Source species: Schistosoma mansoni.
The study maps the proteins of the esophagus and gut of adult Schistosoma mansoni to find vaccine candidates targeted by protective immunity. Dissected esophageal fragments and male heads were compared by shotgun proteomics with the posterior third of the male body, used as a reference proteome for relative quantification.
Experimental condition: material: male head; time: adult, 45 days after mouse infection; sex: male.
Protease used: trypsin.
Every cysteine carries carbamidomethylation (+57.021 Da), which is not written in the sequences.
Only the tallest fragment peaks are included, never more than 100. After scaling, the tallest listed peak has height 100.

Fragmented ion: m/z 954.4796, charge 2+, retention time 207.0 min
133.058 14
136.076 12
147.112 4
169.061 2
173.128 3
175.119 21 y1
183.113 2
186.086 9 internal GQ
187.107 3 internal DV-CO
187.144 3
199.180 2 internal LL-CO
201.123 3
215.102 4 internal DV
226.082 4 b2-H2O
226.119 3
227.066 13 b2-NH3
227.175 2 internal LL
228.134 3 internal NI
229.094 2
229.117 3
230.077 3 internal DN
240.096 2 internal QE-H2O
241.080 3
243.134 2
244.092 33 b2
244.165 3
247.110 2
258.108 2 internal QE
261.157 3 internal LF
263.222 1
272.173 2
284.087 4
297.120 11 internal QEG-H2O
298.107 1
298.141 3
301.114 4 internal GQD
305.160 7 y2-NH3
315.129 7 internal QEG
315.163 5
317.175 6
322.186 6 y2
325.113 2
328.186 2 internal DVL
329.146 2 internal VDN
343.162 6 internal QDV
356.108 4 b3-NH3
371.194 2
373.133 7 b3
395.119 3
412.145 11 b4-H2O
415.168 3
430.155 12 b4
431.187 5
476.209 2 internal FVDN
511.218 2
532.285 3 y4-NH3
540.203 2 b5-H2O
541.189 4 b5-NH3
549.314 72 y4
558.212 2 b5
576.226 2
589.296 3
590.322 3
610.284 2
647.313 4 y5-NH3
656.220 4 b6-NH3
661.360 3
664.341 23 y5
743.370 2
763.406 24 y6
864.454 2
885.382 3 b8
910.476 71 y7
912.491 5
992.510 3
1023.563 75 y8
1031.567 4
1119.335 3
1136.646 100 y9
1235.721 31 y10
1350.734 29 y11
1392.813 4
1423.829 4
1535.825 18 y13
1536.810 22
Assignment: DQEGQDVLLFVDNIFR (secure)
Chemical formula: C85H130N22O28; Theoretical neutral mass: 1906.9425 Da; Backbone bonds with an ion: 13 of 15; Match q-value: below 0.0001; From protein: ATP synthase subunit beta (A0A3Q0KEM2); Species: Schistosoma mansoni; Measured neutral mass: 1906.945 Da; Residues whose order the peaks leave open: D1-Q2, N13-I14